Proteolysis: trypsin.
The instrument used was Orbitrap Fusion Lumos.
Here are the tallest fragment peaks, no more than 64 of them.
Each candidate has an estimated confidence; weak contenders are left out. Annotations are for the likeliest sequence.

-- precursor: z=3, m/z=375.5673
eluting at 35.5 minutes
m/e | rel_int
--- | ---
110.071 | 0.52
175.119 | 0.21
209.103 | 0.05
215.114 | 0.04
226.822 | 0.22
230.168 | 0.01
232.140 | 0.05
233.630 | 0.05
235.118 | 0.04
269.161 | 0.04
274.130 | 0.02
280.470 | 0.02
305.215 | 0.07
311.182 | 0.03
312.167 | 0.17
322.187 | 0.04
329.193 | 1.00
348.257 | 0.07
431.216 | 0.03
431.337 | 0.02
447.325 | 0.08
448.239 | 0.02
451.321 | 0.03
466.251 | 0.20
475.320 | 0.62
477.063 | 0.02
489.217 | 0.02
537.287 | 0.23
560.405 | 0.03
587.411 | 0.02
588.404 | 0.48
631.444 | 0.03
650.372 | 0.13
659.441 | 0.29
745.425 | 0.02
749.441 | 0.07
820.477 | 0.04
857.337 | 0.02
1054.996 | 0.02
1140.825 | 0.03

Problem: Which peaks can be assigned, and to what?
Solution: y1+ (175.119), y2+ (232.140), y3+ (329.193), y4+ (466.251), y4++ (233.630), y5+ (537.287), y6+ (650.372), y7+ (749.441), b2+ (475.320), b3+ (588.404), b4+ (659.441), y2-NH3+ (215.114), y3-H2O+ (311.182), y3-NH3+ (312.167), y4-H2O+ (448.239), a1+ (348.257), a2+ (447.325), a3+ (560.405), a4+ (631.444), int(AH) (209.103), int(HP) (235.118), int(LAH) (322.187), immonium H (110.071), tag ion (305.215)

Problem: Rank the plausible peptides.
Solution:
1. (+304.21)-AVLAHPGR (prob. 99%)

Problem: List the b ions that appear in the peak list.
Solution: b2, b3 and b4.

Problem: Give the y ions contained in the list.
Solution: y1, y2, y3, y4, y5, y6 and y7.

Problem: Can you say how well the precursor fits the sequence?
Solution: The calculated value is m/z 375.5668, and the resulting error is +1.2 ppm.